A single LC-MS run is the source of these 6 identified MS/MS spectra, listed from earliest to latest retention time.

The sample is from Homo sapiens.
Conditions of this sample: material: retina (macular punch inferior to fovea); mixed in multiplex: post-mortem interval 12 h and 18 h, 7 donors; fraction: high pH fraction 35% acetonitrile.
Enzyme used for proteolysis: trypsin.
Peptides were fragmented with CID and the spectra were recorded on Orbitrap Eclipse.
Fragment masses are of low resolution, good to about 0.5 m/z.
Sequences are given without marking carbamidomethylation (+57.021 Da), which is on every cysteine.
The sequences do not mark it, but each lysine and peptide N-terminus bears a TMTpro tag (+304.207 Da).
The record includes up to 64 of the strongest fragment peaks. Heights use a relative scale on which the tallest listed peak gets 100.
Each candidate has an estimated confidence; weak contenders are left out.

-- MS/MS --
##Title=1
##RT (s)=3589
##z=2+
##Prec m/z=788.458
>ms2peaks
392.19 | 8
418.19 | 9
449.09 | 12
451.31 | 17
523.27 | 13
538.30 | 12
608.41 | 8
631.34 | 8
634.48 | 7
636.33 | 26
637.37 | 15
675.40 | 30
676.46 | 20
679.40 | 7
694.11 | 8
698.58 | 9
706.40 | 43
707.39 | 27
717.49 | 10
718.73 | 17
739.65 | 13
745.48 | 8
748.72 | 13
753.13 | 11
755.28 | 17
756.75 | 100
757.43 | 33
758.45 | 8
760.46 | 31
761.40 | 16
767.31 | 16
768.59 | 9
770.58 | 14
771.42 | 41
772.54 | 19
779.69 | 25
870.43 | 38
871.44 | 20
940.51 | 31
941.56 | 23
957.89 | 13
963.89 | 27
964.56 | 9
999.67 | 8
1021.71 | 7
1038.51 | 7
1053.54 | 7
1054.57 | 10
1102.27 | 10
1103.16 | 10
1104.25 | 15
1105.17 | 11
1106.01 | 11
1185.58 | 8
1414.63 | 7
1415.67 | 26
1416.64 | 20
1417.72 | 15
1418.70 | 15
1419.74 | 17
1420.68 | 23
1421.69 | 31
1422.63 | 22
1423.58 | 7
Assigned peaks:
451.31: y(1) +K
538.30: y(2) +S
706.40: y(4) +PA
940.51: y(6) +FS
1053.54: y(7) +I
392.19: b(1) +S
523.27: b(2) +M
636.33: b(3) +I
870.43: b(5) +FS
1038.51: b(7) +PA
608.41: a(3)
779.69: precursor-H2O^2
871.44: b(5) M+1
941.56: y(6) M+1
Possible identities: {"SMIFSPASK": "95%"}
Protein: Stromal interaction molecule 2 (STIM2, Q9P246)

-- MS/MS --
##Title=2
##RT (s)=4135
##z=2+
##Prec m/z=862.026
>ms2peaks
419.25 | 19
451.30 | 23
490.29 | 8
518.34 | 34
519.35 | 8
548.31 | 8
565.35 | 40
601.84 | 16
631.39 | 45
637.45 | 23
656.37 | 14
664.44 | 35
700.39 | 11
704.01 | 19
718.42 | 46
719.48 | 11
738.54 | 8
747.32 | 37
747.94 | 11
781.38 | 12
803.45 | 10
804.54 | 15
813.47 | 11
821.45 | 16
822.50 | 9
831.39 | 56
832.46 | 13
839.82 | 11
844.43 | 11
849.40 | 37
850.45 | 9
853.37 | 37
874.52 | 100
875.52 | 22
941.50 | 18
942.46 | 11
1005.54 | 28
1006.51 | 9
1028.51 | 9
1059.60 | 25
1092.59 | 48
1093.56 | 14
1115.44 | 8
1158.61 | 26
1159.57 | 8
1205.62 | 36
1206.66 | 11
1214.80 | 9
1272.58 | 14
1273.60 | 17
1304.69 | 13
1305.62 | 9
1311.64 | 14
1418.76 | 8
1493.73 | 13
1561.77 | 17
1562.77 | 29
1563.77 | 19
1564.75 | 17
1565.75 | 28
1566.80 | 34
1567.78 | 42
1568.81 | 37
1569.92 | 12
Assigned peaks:
451.30: y(1) +K
565.35: y(2) +N
664.44: y(3) +V
874.52: y(5) +PI
1005.54: y(6) +M
1092.59: y(7) +S
1205.62: y(8) +L
1304.69: y(9) +V
419.25: b(1) +N
518.34: b(2) +V
631.39: b(3) +L
718.42: b(4) +S
849.40: b(5) +M
1059.60: b(7) +PI
1158.61: b(8) +V
1272.58: b(9) +N
548.31: y(2)-NH3
700.39: b(4)-H2O
831.39: b(5)-H2O
490.29: a(2)
821.45: a(5)
853.37: precursor-H2O^2
519.35: b(2) M+1
719.48: b(4) M+1
850.45: b(5) M+1
875.52: y(5) M+1
1006.51: y(6) M+1
1093.56: y(7) M+1
1159.57: b(8) M+1
1206.66: y(8) M+1
1305.62: y(9) M+1
Possible identities: {"NVLSMPIVNK": "99%"}

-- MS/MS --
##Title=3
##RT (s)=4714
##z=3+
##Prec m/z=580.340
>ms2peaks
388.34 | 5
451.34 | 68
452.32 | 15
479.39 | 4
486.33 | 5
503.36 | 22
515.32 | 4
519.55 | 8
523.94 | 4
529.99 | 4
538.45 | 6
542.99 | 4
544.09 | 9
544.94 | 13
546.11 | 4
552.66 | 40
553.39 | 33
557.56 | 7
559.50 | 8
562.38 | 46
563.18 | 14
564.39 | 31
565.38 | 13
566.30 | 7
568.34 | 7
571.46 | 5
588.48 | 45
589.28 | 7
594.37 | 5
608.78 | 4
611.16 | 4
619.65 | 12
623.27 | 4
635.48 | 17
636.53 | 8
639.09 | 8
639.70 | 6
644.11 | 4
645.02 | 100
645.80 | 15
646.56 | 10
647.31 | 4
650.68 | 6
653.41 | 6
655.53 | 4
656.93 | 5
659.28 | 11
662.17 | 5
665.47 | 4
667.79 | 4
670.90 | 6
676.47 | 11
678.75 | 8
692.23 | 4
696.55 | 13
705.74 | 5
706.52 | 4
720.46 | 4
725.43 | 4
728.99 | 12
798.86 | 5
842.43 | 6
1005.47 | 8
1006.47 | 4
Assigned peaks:
451.34: y(1) +K
564.39: y(2) +L
635.48: y(3) +A
842.43: b(4)
1005.47: b(5) +Y
503.36: b(5)^2
552.66: b(6)^2 +V
588.48: b(7)^2 +A
645.02: b(8)^2 +L
452.32: y(1) M+1
565.38: y(2) M+1
1006.47: b(5) M+1
Possible identities: {"YTSWYVALK": "90%"}
Protein: Fibroblast growth factor 2 (FGF2, P09038)

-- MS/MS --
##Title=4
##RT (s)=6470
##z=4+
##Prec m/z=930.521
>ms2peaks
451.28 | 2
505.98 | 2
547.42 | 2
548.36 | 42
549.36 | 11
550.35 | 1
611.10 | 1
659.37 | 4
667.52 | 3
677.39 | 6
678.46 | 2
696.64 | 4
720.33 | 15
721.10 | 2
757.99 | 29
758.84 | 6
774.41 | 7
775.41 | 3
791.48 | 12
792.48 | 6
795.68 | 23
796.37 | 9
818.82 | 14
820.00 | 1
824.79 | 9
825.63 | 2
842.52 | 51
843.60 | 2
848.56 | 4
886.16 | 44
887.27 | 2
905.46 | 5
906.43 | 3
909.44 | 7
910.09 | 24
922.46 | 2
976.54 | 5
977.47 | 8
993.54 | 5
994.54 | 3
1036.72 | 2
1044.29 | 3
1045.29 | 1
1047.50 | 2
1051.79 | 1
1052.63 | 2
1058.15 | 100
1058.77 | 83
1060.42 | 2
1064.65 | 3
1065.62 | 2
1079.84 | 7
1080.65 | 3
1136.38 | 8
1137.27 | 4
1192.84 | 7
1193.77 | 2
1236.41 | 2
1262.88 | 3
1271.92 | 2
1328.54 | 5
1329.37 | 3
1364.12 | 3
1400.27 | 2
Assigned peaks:
451.28: y(1) +K
548.36: y(2) +P
677.39: y(3) +E
791.48: y(4) +N
1064.65: y(7) +AAM
505.98: b(4)^2
667.52: b(7)^2 +PLL
824.79: b(11)^2
1044.29: b(14)^2 +M(ox)EY
1136.38: b(16)^2 +AI
1236.41: b(18)^2 +LS
1271.92: b(19)^2 +A
774.41: y(4)-NH3
905.46: y(5)-NH3
976.54: y(6)-NH3
1047.50: y(7)-NH3
549.36: y(2) M+1
678.46: y(3) M+1
775.41: y(4)-NH3 M+1
792.48: y(4) M+1
906.43: y(5)-NH3 M+1
1065.62: y(7) M+1
Possible identities: {"SGEKPLLGGSLM(ox)EYAILSAIAAMNEPK": "99%"}
Protein: Heterochromatin protein 1-binding protein 3 (HP1BP3, Q5SSJ5)

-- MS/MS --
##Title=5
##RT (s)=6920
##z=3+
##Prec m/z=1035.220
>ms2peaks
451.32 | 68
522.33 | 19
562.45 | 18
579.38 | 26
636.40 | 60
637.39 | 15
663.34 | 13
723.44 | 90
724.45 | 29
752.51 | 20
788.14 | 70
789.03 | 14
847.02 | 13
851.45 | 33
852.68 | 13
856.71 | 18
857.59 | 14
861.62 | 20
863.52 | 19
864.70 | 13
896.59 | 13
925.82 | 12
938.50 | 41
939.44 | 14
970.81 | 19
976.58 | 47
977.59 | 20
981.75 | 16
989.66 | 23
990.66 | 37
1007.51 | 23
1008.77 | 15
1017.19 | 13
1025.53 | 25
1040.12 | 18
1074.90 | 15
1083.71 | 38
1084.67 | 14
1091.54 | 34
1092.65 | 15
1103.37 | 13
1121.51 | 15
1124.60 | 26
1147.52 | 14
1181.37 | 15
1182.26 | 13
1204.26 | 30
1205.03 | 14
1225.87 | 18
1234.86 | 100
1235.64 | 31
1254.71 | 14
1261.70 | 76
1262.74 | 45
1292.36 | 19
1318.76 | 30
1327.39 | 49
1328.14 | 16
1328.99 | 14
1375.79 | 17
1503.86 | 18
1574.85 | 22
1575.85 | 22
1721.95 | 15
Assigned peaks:
451.32: y(1) +K
522.33: y(2) +A
579.38: y(3) +G
636.40: y(4) +G
723.44: y(5) +S
851.45: y(6) +Q
938.50: y(7) +S
1025.53: y(8) +S
1124.60: y(9) +V
1121.51: y(19)^2
663.34: b(4)
863.52: b(6) +SL
976.58: b(7) +L
1091.54: b(8) +D
1261.70: b(10) +GL
1375.79: b(11) +N
1503.86: b(12) +Q
752.51: b(12)^2
1574.85: b(13) +A
788.14: b(13)^2
1721.95: b(14) +F
861.62: b(14)^2
990.66: b(16)^2 +EE
1040.12: b(17)^2 +V
1083.71: b(18)^2 +S
1234.86: b(21)^2 +SQS
1327.39: b(24)^2 +GGA
1007.51: y(8)-H2O or y(17)^2
637.39: y(4) M+1
724.45: y(5) M+1
864.70: b(6) M+1
939.44: y(7) M+1
977.59: b(7) M+1
1092.65: b(8) M+1
1262.74: b(10) M+1
1575.85: b(13) M+1
Possible identities: {"SAVTSLLDGLNQAFEEVSSQSGGAK": "99%"}
Protein: Nesprin-1 (SYNE1, Q8NF91)

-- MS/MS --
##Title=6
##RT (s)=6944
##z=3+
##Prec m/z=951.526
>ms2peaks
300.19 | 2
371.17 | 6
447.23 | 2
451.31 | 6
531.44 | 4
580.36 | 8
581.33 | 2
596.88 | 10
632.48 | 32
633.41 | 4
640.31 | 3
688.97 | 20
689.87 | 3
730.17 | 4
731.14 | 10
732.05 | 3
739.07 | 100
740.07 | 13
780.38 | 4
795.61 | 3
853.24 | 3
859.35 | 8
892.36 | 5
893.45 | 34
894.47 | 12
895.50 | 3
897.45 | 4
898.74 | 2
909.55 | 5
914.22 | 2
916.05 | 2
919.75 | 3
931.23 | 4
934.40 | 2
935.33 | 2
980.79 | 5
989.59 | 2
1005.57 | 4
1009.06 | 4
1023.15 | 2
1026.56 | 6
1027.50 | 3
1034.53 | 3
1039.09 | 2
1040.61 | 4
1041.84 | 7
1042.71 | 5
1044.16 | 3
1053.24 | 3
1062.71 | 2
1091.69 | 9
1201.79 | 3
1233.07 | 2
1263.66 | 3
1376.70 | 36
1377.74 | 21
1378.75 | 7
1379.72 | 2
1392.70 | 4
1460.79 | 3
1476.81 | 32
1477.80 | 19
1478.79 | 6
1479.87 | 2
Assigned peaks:
451.31: y(1) +K
580.36: y(2) +E
909.55: y(5) +DTL
1476.81: y(10)
739.07: y(10)^2
795.61: y(11)^2 +I
780.38: b(4)
893.45: b(5) +I
596.88: b(8)^2 +PAM
1263.66: b(9) +A
632.48: b(9)^2
1376.70: b(10) +I
688.97: b(10)^2
1201.79: b(19)^2
581.33: y(2) M+1
894.47: b(5) M+1
1377.74: b(10) M+1
1477.80: y(10) M+1
Possible identities: {"ICMAIPAMAIPPLIM(ox)DTLEK": "90%"}
Protein: Sideroflexin-3 (SFXN3, Q9BWM7)